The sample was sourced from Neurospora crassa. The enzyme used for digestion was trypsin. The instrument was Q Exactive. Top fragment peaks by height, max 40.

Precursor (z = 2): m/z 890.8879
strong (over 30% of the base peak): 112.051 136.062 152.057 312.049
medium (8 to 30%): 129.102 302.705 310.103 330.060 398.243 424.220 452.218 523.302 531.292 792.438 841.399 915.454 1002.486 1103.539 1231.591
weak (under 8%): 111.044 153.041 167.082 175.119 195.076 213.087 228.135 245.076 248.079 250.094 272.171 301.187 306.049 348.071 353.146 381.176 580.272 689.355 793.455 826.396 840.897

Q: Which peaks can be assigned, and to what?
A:
175.12 y1
531.29 y5
689.36 y7
915.45 y9
1002.49 y10
1103.54 y11
1231.59 y12
353.15 b4-H3PO4
452.22 b5-H3PO4
580.27 b6-H3PO4

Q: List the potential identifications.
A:
1. AS(ph)PDVQTSPESAPATSR: 99%

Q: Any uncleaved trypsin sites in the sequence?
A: None were missed.

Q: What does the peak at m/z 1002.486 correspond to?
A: Ion: y10. m/z: 1002.486. Corresponds to the last 10 residues (SPESAPATSR), charge 1+.

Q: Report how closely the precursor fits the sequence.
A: The error is -3.6 ppm relative to the theoretical m/z of 890.8911.

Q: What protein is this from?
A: Uncharacterized protein (NCU01722, V5INA4), residues 101 to 117.